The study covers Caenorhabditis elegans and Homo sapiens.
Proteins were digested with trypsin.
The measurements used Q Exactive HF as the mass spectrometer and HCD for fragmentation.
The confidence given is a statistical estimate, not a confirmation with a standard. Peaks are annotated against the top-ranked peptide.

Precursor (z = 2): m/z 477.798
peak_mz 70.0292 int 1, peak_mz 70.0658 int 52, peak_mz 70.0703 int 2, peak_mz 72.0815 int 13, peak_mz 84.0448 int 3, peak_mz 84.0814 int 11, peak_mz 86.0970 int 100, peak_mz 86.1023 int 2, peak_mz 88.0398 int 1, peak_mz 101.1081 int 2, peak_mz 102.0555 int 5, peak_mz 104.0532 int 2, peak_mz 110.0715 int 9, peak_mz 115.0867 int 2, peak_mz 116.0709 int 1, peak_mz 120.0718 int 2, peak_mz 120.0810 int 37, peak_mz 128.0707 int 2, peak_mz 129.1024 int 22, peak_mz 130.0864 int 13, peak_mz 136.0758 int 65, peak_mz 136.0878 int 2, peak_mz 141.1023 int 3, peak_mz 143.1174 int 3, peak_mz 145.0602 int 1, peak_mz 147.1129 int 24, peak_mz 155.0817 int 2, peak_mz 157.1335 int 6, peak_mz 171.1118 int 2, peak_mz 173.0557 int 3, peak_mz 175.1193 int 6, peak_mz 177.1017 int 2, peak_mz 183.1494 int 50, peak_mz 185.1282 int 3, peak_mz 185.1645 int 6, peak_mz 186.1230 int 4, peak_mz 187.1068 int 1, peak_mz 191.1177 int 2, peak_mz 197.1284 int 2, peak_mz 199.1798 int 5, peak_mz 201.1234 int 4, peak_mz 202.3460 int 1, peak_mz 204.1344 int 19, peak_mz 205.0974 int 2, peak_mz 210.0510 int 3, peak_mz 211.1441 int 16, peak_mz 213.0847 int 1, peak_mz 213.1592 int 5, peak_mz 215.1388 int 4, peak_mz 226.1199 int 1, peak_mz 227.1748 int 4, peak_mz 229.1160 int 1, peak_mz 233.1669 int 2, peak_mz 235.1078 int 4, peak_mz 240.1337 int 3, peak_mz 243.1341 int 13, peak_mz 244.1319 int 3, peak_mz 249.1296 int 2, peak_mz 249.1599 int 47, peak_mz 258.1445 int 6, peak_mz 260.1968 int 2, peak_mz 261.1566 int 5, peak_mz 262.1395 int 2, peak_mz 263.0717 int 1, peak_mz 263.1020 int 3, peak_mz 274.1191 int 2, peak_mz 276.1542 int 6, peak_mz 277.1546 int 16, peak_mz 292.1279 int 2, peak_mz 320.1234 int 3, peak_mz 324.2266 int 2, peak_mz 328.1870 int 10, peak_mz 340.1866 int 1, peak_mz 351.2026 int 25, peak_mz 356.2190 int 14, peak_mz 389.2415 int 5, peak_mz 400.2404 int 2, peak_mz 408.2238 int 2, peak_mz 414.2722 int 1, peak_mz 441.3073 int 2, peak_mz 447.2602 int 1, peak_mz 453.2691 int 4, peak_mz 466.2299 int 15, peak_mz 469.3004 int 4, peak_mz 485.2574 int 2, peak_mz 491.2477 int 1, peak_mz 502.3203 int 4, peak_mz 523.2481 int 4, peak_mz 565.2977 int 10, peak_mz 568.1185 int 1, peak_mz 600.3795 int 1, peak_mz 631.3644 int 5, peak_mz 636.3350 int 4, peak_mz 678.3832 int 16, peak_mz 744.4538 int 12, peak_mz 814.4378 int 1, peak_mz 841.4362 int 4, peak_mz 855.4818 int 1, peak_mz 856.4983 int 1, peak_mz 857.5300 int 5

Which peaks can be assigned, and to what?
y1 = 147.1129, y2 = 276.1542, y3 = 389.2415, y4 = 502.3203, y5 = 631.3644, y6 = 744.4538, y7 = 857.5300, b2 = 211.1441, b3 = 324.2266, b4 = 453.2691, y1-H2O = 129.1024, y1-NH3 = 130.0864, y2-H2O = 258.1445, a2 = 183.1494, int IIE = 356.2190, int IIEL = 469.3004, int ELLE = 485.2574, imm. P = 70.0658, imm. E-H2O = 84.0448, imm. K-NH3 = 84.0814, imm. L/I = 86.0970, imm. K = 101.1081, imm. E = 102.0555

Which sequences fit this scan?
PIIELLEK (confident, 99%)

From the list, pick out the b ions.
b2, b3 and b4.